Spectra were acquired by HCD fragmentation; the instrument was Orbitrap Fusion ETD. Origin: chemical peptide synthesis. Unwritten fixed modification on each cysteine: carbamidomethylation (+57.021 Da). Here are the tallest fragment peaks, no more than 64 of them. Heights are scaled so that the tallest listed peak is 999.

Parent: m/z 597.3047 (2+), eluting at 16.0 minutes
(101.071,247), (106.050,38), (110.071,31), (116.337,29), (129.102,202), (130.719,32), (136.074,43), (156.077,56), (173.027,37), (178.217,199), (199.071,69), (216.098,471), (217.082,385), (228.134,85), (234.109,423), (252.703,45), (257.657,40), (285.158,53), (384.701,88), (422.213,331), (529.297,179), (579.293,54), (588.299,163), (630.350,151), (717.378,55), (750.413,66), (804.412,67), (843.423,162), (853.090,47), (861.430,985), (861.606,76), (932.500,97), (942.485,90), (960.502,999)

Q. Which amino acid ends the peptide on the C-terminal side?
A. Serine (S).

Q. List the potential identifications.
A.
1. KVSDVTSSGVQS (confidence 0.99)

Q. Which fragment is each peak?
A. {"101.071": "imm Q", "106.050": "y1", "216.098": "y2-H2O", "217.082": "y2-NH3", "228.134": "internal VQ", "234.109": "y2", "285.158": "internal GVQ", "422.213": "b9-H2O++", "529.297": "b5", "588.299": "precursor-H2O++", "630.350": "b6", "717.378": "b7", "804.412": "b8", "843.423": "b9-H2O", "861.430": "b9", "942.485": "b10-H2O", "960.502": "b10"}

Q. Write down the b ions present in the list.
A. b5, b6, b7, b8, b9 and b10.

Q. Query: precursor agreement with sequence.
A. Theoretical m/z 597.3040; mass error +1.1 ppm.